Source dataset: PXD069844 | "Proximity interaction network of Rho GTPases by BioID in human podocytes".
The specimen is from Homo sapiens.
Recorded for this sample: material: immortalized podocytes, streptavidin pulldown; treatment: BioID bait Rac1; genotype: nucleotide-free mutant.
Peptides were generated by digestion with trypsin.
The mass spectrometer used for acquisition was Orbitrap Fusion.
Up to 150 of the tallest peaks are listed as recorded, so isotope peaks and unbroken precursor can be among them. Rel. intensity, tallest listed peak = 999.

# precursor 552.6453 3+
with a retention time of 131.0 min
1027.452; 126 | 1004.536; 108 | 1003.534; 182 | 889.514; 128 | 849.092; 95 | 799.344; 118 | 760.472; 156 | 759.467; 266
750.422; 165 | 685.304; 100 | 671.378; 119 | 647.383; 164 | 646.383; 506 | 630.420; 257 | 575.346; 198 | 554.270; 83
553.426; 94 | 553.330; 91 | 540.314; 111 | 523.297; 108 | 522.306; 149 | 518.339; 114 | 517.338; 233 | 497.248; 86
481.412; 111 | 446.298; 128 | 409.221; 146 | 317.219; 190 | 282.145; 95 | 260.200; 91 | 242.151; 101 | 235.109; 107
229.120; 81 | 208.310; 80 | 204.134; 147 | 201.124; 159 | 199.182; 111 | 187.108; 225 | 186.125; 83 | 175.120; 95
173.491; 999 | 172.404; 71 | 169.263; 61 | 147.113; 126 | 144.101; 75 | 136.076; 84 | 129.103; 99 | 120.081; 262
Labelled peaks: {"147.113": "y1 +K", "260.200": "y2 +L", "446.298": "y3 +K[Carboxymethyl]", "575.346": "y4 +E", "646.383": "y5 +A", "759.467": "y6 +L", "1003.534": "y8 +DE", "540.314": "b5", "129.103": "y1-18", "282.145": "b3-17", "409.221": "b4-18", "522.306": "b5-18", "523.297": "b5-17", "750.422": "b7-18", "647.383": "y5 M+1", "760.472": "y6 M+1", "1004.536": "y8 M+1"}
Candidate: QAVQILDELAEK[Carboxymethyl]LK, 0.75
Precursor neutral mass: 1654.914 Da